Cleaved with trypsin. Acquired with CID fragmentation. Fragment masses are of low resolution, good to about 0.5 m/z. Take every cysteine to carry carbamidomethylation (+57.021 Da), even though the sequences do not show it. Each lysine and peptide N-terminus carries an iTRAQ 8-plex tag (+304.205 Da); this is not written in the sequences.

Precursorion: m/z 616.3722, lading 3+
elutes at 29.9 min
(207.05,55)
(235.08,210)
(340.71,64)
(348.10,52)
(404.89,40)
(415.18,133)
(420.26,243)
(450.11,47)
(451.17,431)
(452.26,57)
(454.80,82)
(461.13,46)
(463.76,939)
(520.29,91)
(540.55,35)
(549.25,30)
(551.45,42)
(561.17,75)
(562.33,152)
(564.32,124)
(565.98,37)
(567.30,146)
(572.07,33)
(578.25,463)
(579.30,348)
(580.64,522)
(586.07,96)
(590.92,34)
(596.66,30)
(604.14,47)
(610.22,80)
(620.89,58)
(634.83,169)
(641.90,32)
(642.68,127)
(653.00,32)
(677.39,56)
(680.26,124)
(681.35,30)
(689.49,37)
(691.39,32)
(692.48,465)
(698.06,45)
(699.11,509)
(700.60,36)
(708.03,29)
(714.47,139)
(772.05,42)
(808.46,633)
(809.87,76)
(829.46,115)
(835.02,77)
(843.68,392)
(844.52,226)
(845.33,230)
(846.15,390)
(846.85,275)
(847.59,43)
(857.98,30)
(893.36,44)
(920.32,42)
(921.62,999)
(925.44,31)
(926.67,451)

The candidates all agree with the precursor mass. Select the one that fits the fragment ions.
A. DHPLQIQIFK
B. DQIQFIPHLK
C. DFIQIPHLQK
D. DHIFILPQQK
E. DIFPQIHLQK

C, namely DFIQIPHLQK.

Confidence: confident
Fragment matches: {"y4^2": 415.18, "b1": 420.26, "y1": 451.17, "y1 isotope": 452.26, "y5^2": 463.76, "y6^2": 520.29, "y2-NH3": 562.33, "b2": 567.30, "b7^2": 578.25, "b8^2": 634.83, "b3": 680.26, "b3 isotope": 681.35, "y3": 692.48, "b9^2": 699.11, "y9^2": 714.47, "b4": 808.46, "y4": 829.46, "b5": 921.62, "y5": 926.67}